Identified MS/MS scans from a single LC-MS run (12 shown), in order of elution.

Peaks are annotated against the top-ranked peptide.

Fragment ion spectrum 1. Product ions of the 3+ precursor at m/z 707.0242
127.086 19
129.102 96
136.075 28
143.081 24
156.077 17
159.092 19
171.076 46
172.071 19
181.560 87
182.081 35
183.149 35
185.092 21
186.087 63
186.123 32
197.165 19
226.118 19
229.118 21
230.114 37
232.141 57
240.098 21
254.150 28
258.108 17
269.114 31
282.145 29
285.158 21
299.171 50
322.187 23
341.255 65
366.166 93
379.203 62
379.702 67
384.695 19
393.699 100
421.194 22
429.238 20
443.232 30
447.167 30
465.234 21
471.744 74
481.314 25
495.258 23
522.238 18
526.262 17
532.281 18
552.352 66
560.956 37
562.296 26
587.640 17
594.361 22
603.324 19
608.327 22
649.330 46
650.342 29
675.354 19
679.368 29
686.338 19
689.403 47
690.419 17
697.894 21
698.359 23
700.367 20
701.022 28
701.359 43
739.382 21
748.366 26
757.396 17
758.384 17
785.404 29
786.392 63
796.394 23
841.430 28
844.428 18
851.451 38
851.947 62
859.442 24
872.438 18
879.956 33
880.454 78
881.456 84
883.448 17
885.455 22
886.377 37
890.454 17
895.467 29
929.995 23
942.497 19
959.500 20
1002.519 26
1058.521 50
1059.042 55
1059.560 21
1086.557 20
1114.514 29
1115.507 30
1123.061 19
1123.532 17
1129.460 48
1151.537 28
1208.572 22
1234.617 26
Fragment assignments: y(1) at 182.08, y(2) at 269.11, y(12) at 1234.62, b(4) at 562.30, b(5) at 649.33, b(6) at 786.39, b(6)++ at 393.70, b(7) at 885.46, b(7)++ at 443.23, b(8)++ at 471.74, b(13)++ at 748.37, y(8)-H2O at 872.44, b(2)-NH3++ at 127.09, b(6)-H2O++ at 384.70, b(16)-H2O++ at 881.46, parent-H2O+++ at 701.02, parent-NH3+++ at 701.36, immonium Y at 136.08
Interpretation: RIYESHVGISSHEGKVASY
ID confidence: 99%
Share of listed intensity explained: 22%
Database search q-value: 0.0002
Measured neutral mass: 2118.051 Da

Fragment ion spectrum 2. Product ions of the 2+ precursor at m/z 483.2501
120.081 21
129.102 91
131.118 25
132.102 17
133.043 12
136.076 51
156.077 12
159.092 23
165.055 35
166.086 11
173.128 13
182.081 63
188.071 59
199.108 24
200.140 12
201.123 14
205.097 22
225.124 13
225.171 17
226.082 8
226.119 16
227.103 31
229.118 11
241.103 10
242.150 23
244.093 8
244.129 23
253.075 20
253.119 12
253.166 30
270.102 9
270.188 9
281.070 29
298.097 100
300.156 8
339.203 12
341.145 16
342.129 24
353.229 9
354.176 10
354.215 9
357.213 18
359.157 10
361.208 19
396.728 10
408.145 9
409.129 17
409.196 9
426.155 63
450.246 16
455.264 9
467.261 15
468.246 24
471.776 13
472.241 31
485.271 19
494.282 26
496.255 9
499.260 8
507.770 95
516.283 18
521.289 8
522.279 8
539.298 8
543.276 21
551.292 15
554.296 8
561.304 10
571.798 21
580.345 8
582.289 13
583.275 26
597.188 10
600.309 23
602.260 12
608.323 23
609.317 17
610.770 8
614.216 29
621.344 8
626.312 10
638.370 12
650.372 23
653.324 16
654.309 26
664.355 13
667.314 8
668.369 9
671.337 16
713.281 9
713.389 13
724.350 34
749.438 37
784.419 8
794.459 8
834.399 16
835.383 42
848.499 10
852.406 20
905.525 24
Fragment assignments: y(1) at 182.08, y(2) at 253.12, y(6) at 724.35, y(7) at 852.41, b(2) at 242.15, b(4) at 485.27, b(6) at 713.39, b(7) at 784.42, y(7)-H2O at 834.40, y(7)-NH3 at 835.38, b(2)-NH3 at 225.12, b(4)-H2O at 467.26, b(4)-NH3 at 468.25, b(5)-H2O at 580.35, immonium Y at 136.08
Interpretation: IQDKLDAY
ID confidence: 99%
Share of listed intensity explained: 18%
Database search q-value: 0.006
Measured neutral mass: 964.486 Da

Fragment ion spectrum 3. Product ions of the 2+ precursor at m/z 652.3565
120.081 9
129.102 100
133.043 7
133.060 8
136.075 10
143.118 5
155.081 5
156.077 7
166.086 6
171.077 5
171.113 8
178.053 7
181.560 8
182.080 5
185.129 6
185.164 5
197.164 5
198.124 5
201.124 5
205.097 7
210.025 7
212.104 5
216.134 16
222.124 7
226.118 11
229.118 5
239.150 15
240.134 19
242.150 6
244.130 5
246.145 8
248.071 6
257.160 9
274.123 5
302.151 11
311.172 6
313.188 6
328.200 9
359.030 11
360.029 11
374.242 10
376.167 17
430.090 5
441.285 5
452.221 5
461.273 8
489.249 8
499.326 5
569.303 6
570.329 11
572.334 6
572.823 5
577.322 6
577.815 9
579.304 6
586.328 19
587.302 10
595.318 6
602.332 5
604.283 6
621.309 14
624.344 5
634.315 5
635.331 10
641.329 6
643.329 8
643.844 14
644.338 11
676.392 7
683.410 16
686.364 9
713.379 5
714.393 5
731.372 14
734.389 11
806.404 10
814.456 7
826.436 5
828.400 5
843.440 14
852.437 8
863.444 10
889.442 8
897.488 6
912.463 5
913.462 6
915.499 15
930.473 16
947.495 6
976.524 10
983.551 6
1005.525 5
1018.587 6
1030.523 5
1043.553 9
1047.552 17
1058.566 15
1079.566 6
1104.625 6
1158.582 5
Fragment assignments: y(1) at 133.06, y(2) at 246.15, y(3) at 374.24, y(4) at 461.27, y(5) at 621.31, y(6) at 734.39, y(7) at 863.44, y(8) at 976.52, y(9) at 1047.55, b(2) at 257.16, b(3) at 328.20, b(4) at 441.29, b(5) at 570.33, b(6) at 683.41, b(7) at 843.44, b(8) at 930.47, b(9) at 1058.57, b(10)++ at 586.33, y(2)-NH3 at 229.12, y(5)-NH3 at 604.28, y(5)-H2O++ at 302.15, y(9)-NH3 at 1030.52, y(10)-NH3 at 1158.58, y(10)-H2O++ at 579.30, b(2)-H2O at 239.15, b(2)-NH3 at 240.13, b(3)-NH3 at 311.17, b(8)-H2O at 912.46, b(8)-NH3 at 913.46, b(10)-H2O++ at 577.32, b(10)-NH3++ at 577.82, parent-NH3++ at 643.84, QAL internal at 313.19, C[Carbamidomethyl]SK internal at 376.17, IC[Carbamidomethyl]SK internal at 489.25, immonium C(cam) at 133.04
Interpretation: KQALEIC[Carbamidomethyl]SKLN
ID confidence: 99%
Share of listed intensity explained: 40%
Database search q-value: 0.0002
Measured neutral mass: 1302.698 Da

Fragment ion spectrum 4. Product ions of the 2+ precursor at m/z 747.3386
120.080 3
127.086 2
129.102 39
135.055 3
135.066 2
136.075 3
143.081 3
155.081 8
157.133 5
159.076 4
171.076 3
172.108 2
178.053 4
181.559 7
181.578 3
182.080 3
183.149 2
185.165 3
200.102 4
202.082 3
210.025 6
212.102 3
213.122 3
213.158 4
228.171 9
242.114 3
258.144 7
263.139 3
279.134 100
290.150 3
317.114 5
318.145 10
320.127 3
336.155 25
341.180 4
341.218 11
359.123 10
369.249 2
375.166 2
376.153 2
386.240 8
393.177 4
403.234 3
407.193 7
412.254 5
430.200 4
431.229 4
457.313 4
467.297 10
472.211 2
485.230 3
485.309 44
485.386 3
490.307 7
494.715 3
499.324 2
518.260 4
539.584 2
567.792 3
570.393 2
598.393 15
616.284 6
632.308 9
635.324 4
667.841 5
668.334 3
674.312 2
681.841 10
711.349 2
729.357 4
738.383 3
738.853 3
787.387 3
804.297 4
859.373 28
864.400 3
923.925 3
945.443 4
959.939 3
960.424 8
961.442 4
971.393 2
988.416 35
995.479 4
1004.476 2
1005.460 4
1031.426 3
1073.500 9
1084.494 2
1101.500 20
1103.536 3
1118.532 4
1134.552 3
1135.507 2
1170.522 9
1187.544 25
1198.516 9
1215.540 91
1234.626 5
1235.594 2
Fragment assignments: y(1) at 182.08, y(2) at 279.13, y(3) at 393.18, b(5) at 616.28, b(7) at 859.37, b(8) at 988.42, b(8)++ at 494.72, b(9) at 1101.50, b(10) at 1215.54, y(3)-H2O at 375.17, y(3)-NH3 at 376.15, b(8)-NH3 at 971.39, b(10)-NH3 at 1198.52, a(2) at 157.13, a(8) at 960.42, a(9) at 1073.50, a(10) at 1187.54, immonium Y at 136.08
Interpretation: ALC[Carbamidomethyl]RDQDELNPY
ID confidence: 99%
Share of listed intensity explained: 44%
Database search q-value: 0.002
Measured neutral mass: 1492.663 Da

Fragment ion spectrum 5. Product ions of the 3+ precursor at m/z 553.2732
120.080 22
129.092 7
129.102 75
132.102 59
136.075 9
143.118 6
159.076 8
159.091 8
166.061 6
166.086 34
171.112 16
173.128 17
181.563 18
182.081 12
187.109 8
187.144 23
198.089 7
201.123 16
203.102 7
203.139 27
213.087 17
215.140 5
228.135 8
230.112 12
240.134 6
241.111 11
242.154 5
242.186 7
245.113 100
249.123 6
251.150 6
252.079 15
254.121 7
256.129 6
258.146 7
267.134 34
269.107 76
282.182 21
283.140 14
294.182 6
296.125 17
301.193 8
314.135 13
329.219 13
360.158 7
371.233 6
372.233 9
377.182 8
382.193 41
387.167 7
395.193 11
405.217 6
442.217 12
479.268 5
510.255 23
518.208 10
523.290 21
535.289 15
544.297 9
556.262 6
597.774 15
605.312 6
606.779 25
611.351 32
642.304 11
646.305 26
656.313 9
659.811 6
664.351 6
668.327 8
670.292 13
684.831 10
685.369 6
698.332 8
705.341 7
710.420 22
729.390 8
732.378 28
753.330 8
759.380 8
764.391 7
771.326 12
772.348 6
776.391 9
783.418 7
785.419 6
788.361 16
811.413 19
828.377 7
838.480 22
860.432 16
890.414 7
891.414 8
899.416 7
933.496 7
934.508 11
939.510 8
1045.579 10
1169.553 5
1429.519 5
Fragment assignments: y(1) at 132.10, y(2) at 203.14, y(8) at 759.38, b(2) at 269.11, b(3) at 382.19, b(4) at 510.26, b(5) at 670.29, b(6) at 771.33, b(7) at 899.42, b(9)++ at 556.26, b(10)++ at 606.78, b(11)++ at 656.31, b(12)++ at 684.83, b(6)-H2O at 753.33, b(10)-H2O++ at 597.77, a(2) at 241.11, TVG-H2O internal at 240.13, TVG internal at 258.15, PDT-H2O internal at 296.13, PDT internal at 314.14
Interpretation: MHIQC[Carbamidomethyl]TKPDTVGSAL
ID confidence: 99%
Share of listed intensity explained: 27%
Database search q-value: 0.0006
Measured neutral mass: 1656.798 Da
Another precursor seems to contribute: KLSPGQVQTF/2 at m/z 552.81, with y(1) at 166.09, b(2) at 242.19, y(2) at 267.13, b(3) at 329.22, y(3) at 395.19, b(6) at 611.35, b(7) at 710.42, y(7) at 776.39, b(8) at 838.48

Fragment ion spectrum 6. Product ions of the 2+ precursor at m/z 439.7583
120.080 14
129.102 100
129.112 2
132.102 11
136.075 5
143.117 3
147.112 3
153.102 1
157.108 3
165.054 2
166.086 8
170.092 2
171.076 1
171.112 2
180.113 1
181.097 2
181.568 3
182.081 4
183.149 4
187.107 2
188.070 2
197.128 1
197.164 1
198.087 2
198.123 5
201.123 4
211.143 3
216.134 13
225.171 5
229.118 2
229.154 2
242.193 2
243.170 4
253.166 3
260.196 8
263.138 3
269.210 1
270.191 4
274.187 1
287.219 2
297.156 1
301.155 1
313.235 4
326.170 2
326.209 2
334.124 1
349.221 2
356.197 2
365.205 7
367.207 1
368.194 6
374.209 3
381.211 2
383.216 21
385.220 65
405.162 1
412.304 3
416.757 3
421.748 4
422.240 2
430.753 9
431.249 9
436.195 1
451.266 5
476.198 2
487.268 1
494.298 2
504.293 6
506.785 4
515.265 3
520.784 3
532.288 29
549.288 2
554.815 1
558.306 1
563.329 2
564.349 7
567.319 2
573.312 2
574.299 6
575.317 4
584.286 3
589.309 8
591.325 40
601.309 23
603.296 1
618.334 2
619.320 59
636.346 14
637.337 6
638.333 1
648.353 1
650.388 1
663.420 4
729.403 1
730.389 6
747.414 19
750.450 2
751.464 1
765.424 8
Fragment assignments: y(1) at 132.10, y(2) at 260.20, y(4) at 494.30, b(2) at 270.19, b(3) at 385.22, b(4) at 532.29, b(5) at 619.32, b(6) at 747.41, b(6)++ at 374.21, y(2)-NH3 at 243.17, b(2)-NH3 at 253.17, b(3)-H2O at 367.21, b(3)-NH3 at 368.19, b(4)-NH3 at 515.27, b(5)-H2O at 601.31, b(5)-H2O++ at 301.16, b(6)-H2O at 729.40, b(6)-NH3 at 730.39, b(6)-H2O++ at 365.21, a(1) at 129.11, a(4) at 504.29, a(5) at 591.33, parent-H2O++ at 430.75, parent-NH3++ at 431.25, SK-H2O internal at 198.12, ID-CO internal at 201.12, SK internal at 216.13, ID internal at 229.12, immonium F at 120.08
Interpretation: RIDFSKL
ID confidence: 85%
Lower-ranked matches: LRDFSKL (10%)
Share of listed intensity explained: 53%
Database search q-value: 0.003
Measured neutral mass: 877.502 Da

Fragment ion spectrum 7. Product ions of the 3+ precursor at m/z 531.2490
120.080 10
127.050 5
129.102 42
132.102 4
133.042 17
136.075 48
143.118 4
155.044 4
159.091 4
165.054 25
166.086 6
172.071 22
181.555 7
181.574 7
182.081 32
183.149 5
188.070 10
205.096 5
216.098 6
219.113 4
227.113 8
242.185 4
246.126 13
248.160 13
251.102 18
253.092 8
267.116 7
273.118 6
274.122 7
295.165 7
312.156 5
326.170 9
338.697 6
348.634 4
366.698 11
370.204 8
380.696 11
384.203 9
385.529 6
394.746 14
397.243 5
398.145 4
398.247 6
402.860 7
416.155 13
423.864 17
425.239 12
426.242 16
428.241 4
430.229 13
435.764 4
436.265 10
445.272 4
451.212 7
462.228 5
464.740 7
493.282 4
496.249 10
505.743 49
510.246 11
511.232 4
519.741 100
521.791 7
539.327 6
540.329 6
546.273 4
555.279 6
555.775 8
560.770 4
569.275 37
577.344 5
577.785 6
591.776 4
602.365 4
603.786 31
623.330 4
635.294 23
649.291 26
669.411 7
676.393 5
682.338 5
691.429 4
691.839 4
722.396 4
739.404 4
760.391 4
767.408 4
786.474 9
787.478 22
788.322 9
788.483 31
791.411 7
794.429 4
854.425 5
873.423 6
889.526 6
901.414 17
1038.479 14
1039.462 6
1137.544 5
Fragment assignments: y(1) at 182.08, y(2) at 295.17, b(3) at 416.16, b(7) at 901.41, b(7)++ at 451.21, b(8) at 1038.48, b(8)++ at 519.74, b(9) at 1137.54, b(9)++ at 569.28, b(10)++ at 649.29, b(3)-H2O at 398.15, b(8)-NH3++ at 511.23, a(2) at 251.10, a(7) at 873.42, IHVC[Carbamidomethyl] internal at 510.25, immonium C(cam) at 133.04, immonium Y at 136.08
Interpretation: DYHDTRIHVC[Carbamidomethyl]LY
ID confidence: 99%
Share of listed intensity explained: 33%
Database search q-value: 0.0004
Measured neutral mass: 1590.725 Da

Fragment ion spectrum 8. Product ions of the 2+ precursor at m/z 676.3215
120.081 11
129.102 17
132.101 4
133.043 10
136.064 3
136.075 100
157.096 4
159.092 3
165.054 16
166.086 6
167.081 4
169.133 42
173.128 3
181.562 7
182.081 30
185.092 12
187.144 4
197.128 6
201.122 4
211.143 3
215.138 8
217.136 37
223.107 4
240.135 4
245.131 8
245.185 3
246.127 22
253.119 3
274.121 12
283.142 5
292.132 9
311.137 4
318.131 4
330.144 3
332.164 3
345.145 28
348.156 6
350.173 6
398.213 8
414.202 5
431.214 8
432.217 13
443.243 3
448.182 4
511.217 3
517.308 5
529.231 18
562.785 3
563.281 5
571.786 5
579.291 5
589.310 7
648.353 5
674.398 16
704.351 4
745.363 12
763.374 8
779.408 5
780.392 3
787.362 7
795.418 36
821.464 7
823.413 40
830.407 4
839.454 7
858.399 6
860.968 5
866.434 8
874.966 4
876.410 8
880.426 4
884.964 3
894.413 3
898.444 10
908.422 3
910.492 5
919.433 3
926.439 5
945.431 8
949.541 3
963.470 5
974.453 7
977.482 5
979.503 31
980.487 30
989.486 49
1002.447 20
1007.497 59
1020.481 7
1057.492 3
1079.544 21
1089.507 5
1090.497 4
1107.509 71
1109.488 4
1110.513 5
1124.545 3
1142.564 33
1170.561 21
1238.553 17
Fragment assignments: y(1) at 182.08, y(2) at 345.15, y(4) at 529.23, y(7) at 919.43, y(8) at 1020.48, y(9) at 1107.51, y(10) at 1238.55, b(2) at 245.13, b(3) at 332.16, b(5) at 589.31, b(7) at 823.41, b(9) at 1007.50, b(10) at 1170.56, y(4)-H2O at 511.22, y(9)-H2O at 1089.51, y(9)-NH3 at 1090.50, b(9)-H2O at 989.49, a(2) at 217.14, a(7) at 795.42, a(9) at 979.50, a(10) at 1142.56, PS-CO internal at 157.10, PS-H2O internal at 167.08, PS internal at 185.09, PSY-H2O internal at 330.14, PSY internal at 348.16, STRS internal at 432.22, immonium F at 120.08, immonium Y at 136.08
Interpretation: LMSTRSFPSYY
ID confidence: 99%
Share of listed intensity explained: 56%
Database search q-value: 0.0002
Measured neutral mass: 1350.628 Da

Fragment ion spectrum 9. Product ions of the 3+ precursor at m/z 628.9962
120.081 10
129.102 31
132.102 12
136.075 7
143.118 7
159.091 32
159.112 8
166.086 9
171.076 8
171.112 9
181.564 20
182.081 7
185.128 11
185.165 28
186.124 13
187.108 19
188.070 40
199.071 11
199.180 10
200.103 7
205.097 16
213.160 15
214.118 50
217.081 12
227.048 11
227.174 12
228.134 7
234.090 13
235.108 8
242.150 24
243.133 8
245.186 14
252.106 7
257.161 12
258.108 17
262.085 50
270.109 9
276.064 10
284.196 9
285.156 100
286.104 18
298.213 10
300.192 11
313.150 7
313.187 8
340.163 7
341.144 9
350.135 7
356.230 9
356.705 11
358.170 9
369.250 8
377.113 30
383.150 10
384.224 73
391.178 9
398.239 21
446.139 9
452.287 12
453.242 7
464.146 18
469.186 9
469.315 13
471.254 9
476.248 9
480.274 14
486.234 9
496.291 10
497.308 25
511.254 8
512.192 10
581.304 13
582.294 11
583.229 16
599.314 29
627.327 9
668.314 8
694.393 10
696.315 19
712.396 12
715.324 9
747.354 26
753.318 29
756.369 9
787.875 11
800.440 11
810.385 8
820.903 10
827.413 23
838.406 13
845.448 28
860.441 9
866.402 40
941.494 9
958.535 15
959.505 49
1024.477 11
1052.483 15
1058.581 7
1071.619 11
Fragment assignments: y(1) at 132.10, y(2) at 245.19, y(4) at 496.29, y(5) at 627.33, y(6) at 756.37, y(7) at 827.41, b(2) at 213.16, b(9) at 959.51, b(10) at 1058.58, b(15)++ at 820.90, y(2)-H2O at 227.17, y(7)-NH3 at 810.39, y(9)-NH3 at 1024.48, b(9)-H2O at 941.49, b(9)-H2O++ at 471.25, a(2) at 185.17
Interpretation: VIKTVSSEDVAEMHNIL
ID confidence: 90%
Share of listed intensity explained: 15%
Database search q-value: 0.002
Measured neutral mass: 1883.967 Da

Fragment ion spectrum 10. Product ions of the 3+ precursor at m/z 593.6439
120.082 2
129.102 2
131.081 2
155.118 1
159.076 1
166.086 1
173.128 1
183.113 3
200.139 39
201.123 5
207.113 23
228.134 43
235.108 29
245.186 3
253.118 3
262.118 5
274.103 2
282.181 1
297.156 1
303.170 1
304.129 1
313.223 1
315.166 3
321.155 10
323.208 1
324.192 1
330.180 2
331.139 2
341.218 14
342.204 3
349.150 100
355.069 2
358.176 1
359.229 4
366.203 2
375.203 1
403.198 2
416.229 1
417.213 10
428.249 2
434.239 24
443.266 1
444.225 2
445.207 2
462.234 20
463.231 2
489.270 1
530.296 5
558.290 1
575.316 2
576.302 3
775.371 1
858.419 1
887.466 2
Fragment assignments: y(1) at 166.09, b(2) at 159.08, b(3) at 274.10, b(8) at 858.42, y(2)-H2O at 262.12, a(2) at 131.08, immonium F at 120.08
Interpretation: SADVDIKELAVETKNF
ID confidence: 90%
Share of listed intensity explained: 3%
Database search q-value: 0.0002
Measured neutral mass: 1777.910 Da

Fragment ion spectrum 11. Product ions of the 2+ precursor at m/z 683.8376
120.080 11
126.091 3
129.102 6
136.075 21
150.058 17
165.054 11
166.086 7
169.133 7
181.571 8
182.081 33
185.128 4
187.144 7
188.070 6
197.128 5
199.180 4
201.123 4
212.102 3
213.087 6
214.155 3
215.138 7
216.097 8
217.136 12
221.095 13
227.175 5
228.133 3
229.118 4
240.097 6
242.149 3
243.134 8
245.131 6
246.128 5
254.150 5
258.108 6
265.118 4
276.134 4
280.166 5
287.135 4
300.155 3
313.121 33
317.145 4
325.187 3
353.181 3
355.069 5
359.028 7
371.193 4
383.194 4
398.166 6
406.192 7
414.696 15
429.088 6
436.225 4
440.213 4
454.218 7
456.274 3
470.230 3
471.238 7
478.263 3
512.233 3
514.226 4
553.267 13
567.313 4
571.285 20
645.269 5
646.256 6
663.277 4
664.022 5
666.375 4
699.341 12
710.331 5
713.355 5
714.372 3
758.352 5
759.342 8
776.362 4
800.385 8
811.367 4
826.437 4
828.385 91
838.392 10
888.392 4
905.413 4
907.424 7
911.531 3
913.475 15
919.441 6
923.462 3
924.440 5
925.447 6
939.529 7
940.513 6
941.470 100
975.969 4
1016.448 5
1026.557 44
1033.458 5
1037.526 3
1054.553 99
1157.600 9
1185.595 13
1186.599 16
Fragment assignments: y(1) at 182.08, y(2) at 313.12, b(2) at 229.12, b(5) at 571.29, b(6) at 699.34, b(7) at 828.39, b(7)++ at 414.70, b(8) at 941.47, b(8)++ at 471.24, b(9) at 1054.55, b(10) at 1185.60, b(5)-H2O at 553.27, b(8)-H2O at 923.46, b(8)-NH3 at 924.44, b(9)-NH3 at 1037.53, a(2) at 201.12, a(7) at 800.39, a(8) at 913.48, a(9) at 1026.56, a(10) at 1157.60, LL-CO internal at 199.18, EL-CO internal at 215.14, LM-CO internal at 217.14, LL internal at 227.18, QE-H2O internal at 240.10, EL internal at 243.13, LM internal at 245.13, QE internal at 258.11, QEL-H2O internal at 353.18, QEL internal at 371.19, immonium Y at 136.08, b(10) M+1 at 1186.60
Interpretation: DLRADQELLMY
ID confidence: 99%
Share of listed intensity explained: 63%
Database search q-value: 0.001
Measured neutral mass: 1365.661 Da

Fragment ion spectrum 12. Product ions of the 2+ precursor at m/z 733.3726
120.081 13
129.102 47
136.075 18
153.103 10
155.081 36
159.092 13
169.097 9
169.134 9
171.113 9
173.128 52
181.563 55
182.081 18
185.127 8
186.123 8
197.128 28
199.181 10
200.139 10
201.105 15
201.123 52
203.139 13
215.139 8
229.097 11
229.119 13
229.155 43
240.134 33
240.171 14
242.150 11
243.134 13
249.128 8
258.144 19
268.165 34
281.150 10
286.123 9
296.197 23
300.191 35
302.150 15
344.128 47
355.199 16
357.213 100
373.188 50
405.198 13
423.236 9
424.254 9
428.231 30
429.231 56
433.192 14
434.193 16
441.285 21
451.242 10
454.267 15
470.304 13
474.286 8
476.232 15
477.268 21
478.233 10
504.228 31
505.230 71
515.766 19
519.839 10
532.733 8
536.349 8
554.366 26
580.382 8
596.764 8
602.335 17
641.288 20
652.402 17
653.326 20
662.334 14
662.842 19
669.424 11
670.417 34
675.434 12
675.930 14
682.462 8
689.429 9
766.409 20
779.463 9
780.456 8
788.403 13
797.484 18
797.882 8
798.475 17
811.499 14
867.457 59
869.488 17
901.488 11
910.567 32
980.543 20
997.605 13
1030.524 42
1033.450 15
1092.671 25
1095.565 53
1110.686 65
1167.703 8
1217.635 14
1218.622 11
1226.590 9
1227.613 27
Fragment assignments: y(3) at 423.24, y(5) at 653.33, y(6) at 766.41, y(7) at 867.46, y(8) at 980.54, y(9) at 1095.57, y(11)++ at 662.33, b(3) at 240.13, immonium F at 120.08
Interpretation: AAPMDITLTETRF
ID confidence: 90%
Share of listed intensity explained: 11%
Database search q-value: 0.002
Measured neutral mass: 1464.731 Da

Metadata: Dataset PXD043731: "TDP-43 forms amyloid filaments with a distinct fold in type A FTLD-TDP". The sample was prepared from Homo sapiens. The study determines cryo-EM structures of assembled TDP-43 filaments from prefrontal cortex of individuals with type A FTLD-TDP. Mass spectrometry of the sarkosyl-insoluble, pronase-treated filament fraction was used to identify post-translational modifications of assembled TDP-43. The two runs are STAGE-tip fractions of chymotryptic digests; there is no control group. Sarkosyl-insoluble, pronase-treated TDP-43 filaments dissolved in HFIP, reduced, alkylated, chymotrypsin-digested, STAGE-tip fractionated; nanoLC C18 (HSS T3) on Orbitrap Eclipse, DDA HCD MS2. Proteins were cut into peptides with chymotrypsin. Peptides were fragmented with HCD and the spectra were recorded on Orbitrap Eclipse.